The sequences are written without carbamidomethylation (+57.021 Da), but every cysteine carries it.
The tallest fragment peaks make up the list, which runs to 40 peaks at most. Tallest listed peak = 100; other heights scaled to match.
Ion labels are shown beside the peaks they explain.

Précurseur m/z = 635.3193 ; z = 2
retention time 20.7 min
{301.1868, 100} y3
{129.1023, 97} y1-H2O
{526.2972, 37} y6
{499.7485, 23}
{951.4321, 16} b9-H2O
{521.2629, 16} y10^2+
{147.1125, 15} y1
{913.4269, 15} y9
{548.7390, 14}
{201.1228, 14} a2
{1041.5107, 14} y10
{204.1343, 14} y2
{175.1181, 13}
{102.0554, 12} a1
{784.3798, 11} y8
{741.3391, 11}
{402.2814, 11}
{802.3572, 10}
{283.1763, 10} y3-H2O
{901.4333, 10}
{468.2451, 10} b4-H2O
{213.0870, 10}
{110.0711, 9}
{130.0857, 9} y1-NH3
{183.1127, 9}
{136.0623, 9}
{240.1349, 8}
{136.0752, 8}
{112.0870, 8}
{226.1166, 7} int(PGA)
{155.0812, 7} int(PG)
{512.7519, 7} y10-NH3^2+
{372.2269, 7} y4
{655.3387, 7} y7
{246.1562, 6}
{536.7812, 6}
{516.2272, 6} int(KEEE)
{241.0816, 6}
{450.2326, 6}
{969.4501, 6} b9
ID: EVKEEEPGAPGK (confidence 99%)
Modifications: none
Chemical formula: C54H88N14O21
Intensity explained: 71%
Cleavages seen: 9 of 11
From protein: DNA ligase 1 (LIG1, P18858)
Observed mass: 1268.624 Da

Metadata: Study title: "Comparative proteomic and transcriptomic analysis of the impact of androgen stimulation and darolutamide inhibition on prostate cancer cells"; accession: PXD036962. The sample material stems from Homo sapiens. Sample conditions: strain: VCaP; material: prostate cancer cell line. Digestion enzyme: trypsin. Instrument and fragmentation method: Q Exactive Plus, HCD.